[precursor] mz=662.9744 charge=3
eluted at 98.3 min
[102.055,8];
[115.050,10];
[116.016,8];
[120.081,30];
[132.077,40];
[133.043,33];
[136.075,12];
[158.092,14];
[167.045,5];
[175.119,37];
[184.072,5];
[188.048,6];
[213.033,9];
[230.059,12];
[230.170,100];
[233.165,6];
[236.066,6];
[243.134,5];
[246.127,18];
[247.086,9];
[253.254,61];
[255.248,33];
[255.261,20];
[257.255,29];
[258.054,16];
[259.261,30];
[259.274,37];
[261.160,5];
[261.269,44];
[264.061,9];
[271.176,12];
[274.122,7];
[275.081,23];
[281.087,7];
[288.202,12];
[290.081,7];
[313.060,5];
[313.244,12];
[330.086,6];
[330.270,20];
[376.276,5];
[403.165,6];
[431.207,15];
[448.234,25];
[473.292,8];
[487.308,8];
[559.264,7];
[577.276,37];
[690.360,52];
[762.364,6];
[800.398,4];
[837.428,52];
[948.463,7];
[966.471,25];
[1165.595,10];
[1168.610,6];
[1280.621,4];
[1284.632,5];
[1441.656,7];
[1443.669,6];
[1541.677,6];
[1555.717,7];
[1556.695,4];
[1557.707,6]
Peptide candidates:
  NC[Carbamidomethyl]NC[Carbamidomethyl]DK[TMT6plex]EFLEC[Carbamidomethyl]LR	99%
PTMs: carbamidomethylation on C2, carbamidomethylation on C4, a TMT 6/10/11-plex tag on K6 and carbamidomethylation on C11 | Intensity explained: 48% | Backbone bonds with an ion: 8 of 12 | Neutral mass: 1985.901 Da | Order not shown by the fragments: N1-C2, N3-K6
Peak labels:
* 102.06 = imm. E
* 120.08 = imm. F
* 133.04 = imm. C(cam)
* 158.09 = y1-NH3
* 175.12 = y1
* 230.17 = intact tag
* 247.09 = a2
* 258.05 = b2-NH3
* 271.18 = y2-NH3
* 275.08 = b2
* 288.20 = y2
* 403.17 = int(LEC[Carbamidomethyl])
* 431.21 = y3-NH3
* 448.23 = y3
* 559.26 = y4-H2O
* 577.28 = y4
* 690.36 = y5
* 762.36 = int(C[Carbamidomethyl]DK[TMT6plex]E)
* 837.43 = y6
* 948.46 = y7-H2O
* 966.47 = y7

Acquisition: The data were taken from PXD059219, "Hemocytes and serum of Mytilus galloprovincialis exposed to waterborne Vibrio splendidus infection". Taxon: Mytilus galloprovincialis. Recorded for this sample: run type: fraction series; material: hemocytes; tmt mix: 5 control and 5 Vibrio splendidus infected pools; fraction: high pH fraction 3. Protease for the digest: trypsin. Instrument used: LTQ Orbitrap Elite.